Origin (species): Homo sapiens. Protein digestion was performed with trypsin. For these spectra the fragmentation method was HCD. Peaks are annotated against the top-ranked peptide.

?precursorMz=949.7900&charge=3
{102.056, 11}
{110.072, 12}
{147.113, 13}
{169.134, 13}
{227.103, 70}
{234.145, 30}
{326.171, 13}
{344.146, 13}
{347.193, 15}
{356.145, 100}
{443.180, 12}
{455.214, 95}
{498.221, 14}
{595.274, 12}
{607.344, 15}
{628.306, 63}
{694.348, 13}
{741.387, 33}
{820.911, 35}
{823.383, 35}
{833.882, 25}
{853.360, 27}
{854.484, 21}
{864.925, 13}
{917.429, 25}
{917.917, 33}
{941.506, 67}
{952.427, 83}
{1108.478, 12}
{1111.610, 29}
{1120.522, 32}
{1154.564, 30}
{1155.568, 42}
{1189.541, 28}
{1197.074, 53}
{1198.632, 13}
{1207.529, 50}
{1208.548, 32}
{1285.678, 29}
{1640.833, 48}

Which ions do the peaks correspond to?
147.113 y1
234.145 y2
628.306 y5
741.387 y6
941.506 y8
1111.610 y10
1198.632 y11
1285.678 y12
820.911 y15^2+
1197.074 y23^2+
326.171 b3
455.214 b4
694.348 b7
823.383 b8
952.427 b9
1120.522 b11
1189.541 b12-18
169.134 a2
227.103 internal-PE
356.145 internal-PEE
443.180 internal-SPEE
498.221 internal-PAAEE
595.274 internal-PEEPAA
102.056 immonium E
110.072 immonium H

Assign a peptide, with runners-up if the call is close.
VPEEPAAEEPASPEESSGLSLLHQESK (high, 98%)

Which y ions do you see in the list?
y1, y2, y5, y6, y8, y10, y11, y12, y15 and y23.